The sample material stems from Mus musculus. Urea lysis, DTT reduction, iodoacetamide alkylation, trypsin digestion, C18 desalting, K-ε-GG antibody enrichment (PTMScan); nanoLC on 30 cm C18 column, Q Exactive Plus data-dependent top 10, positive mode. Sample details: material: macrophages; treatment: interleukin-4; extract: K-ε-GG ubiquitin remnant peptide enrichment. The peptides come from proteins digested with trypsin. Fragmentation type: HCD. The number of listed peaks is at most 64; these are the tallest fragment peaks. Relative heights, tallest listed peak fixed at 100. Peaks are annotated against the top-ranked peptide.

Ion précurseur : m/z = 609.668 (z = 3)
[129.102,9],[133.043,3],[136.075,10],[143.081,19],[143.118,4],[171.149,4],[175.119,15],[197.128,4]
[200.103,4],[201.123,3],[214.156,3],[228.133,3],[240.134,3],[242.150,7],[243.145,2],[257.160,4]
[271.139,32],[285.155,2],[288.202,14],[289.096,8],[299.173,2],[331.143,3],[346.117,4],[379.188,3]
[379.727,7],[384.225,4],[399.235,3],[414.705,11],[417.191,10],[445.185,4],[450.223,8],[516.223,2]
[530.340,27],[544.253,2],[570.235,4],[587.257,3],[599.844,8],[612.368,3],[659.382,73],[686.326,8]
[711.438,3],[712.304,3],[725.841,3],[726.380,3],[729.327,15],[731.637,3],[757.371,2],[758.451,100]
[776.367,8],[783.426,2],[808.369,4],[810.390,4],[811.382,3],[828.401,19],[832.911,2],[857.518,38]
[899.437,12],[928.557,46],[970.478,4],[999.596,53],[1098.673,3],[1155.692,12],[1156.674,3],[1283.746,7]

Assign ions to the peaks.
  175.119 y1
  288.202 y2
  530.340 y3
  659.382 y4
  758.451 y5
  379.727 y5^2
  857.518 y6
  928.557 y7
  999.596 y8
  1098.673 y9
  1155.692 y10
  1283.746 y12
  143.081 b2
  271.139 b3
  384.225 b4
  544.253 b5
  729.327 b8
  828.401 b9
  899.437 b10
  970.478 b11
  257.160 y3-NH3^2
  712.304 b8-NH3
  810.390 b9-H2O
  811.382 b9-NH3
  243.145 a3
  200.103 AQ internal
  214.156 QL-CO internal
  228.133 AGV internal
  242.150 QL internal
  285.155 GAGV internal
  289.096 C(cam)GA internal
  299.173 AGVA internal
  331.143 LC(cam)G internal
  346.117 C(cam)GAG internal
  133.043 immonium C(cam)

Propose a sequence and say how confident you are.
AAQLC(cam)GAGVAAVVEK(gg)IR (prob. 99%)